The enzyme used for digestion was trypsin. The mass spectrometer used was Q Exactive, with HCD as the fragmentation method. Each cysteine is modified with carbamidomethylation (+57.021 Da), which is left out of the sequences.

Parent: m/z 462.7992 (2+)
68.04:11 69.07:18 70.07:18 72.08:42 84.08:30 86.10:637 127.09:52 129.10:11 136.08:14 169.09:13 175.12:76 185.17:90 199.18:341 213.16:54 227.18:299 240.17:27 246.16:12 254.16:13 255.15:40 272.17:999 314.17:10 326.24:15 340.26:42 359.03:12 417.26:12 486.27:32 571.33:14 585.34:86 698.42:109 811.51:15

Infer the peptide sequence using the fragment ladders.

Precursor: m/z 462.7992; charge: 2+; neutral mass: 923.584 Da.

y ions read from the C-terminal end; the starting point is water plus a proton (19.018):
y1 175.12: +156.10 = R
y2 272.17: +97.05 = P
y4 486.27: +214.10 = possibly D + V (order not shown)
y5 585.34: +99.07 = V
y6 698.42: +113.08 = L/I
y7 811.51: +113.09 = L/I
Between the last y ion and the whole peptide (MH+): 113.08 = L/I

b ions read from the N-terminal end; the starting point is a proton (1.007):
b2 227.18: +226.17 = a gap consistent with L/I + L/I
b3 340.26: +113.08 = L/I

Sequence with mass gaps: LLLV(214.10 Da)PR. Each L may be isoleucine.

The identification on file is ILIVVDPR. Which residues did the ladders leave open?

214.10 Da is VD, whose residues add up to 214.095.
Peptide mass: 923.580 Da (calculated).

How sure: 0.99
What each peak is: 175.12 (y1); 272.17 (y2); 486.27 (y4); 585.34 (y5); 698.42 (y6); 811.51 (y7); 227.18 (b2); 340.26 (b3); 254.16 (y2-H2O); 255.15 (y2-NH3); 199.18 (a2); 185.17 (internal IV-CO); 213.16 (internal IV); 314.17 (internal VVD); 326.24 (internal LIV); 70.07 (immonium P); 72.08 (immonium V); 86.10 (immonium L/I)